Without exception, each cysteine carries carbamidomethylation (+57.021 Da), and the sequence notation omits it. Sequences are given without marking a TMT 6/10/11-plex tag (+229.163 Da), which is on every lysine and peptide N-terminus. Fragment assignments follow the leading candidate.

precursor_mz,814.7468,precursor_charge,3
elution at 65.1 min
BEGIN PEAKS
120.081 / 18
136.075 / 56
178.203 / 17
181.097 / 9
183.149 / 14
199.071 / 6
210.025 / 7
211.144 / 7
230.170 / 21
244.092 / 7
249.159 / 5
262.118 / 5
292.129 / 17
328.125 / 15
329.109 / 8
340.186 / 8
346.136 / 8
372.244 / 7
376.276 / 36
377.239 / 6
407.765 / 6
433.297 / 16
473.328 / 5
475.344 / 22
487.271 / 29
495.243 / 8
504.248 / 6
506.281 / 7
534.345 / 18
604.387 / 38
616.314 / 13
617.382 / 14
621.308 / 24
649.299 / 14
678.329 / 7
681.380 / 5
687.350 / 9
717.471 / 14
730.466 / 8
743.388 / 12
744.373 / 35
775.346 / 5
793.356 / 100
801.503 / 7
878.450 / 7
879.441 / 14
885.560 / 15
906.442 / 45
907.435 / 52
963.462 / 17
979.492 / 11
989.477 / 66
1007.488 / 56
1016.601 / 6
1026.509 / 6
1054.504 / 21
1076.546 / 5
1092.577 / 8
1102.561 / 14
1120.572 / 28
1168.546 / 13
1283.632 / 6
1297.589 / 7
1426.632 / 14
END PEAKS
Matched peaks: {"Imm-F": 120.081, "Imm-Y": 136.075, "cleaved tag": 230.170, "int. AGY": 292.129, "int. PIE": 340.186, "b2+": 372.244, "y1+": 376.276, "y5++": 407.765, "y2+": 475.344, "b3+": 487.271, "y3+": 604.387, "b4+": 616.314, "b5+": 687.350, "y4+": 717.471, "b6+": 744.373, "y13++": 878.450, "a7+": 879.441, "y6+": 885.560, "b7+": 907.435, "y7+": 1016.601, "a8+": 1026.509, "b8+": 1054.504, "b9+": 1168.546, "b10+": 1297.589, "b11+": 1426.632}
Proposed sequence: AAN(deam)EAGYFNEEMAPIEVK (very high, 99%)
Modifications: deamidation on N3
Formula: C103[13C]8H170N22[15N]2O35S
Calculated mass: 2441.2190 Da
Precursor mass error: -0.2 ppm
Intensity explained: 44%
Bond coverage: 16 of 17
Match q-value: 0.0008
Precursor neutral mass: 2441.219 Da
Stretches of unproven order: A1-A2

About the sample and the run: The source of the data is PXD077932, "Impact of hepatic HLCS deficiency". The sample under study is from Mus musculus. Experimental condition: run type: fraction series; material: liver; genotype: Hlcs floxed; time: 24 h fasted; tmt mix: eGFP-injected control and iCre-injected Hlcs liver knockout; fraction: 18. Proteins were cut into peptides with trypsin. Instrument = Orbitrap Fusion Lumos; fragmentation = HCD.